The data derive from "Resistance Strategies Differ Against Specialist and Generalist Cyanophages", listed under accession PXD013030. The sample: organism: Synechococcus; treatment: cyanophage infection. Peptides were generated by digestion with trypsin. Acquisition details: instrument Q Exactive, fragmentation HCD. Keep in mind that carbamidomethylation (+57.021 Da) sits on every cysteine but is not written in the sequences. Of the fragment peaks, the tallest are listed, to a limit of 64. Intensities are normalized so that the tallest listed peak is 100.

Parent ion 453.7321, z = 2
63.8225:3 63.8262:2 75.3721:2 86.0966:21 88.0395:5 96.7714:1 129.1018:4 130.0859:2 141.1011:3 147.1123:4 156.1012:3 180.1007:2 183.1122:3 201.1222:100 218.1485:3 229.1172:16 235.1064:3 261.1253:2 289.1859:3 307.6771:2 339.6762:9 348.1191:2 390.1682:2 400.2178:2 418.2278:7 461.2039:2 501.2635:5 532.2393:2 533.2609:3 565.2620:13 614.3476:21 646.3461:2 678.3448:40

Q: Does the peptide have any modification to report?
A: Yep: oxidation on M4.

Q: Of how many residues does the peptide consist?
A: 8 residues.

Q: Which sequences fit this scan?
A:
* DILM(+15.99)EAAK: 99%

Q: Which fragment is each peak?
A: 201.1222 (a2), 678.3448 (y6), 614.3476 (y6-CH4SO), 86.0966 (imm(L/I)), 229.1172 (b2), 565.2620 (y5), 339.6762 (y6^2), 418.2278 (y4), 501.2635 (y5-CH4SO), 88.0395 (a1), 147.1123 (y1), 129.1018 (y1-H2O), 289.1859 (y3), 218.1485 (y2), 307.6771 (y6-CH4SO^2), 348.1191 (int M(+15.99)EA), 461.2039 (int LM(+15.99)EA), 130.0859 (y1-NH3), 261.1253 (int LM(+15.99)), 390.1682 (int LM(+15.99)E), 400.2178 (y4-H2O)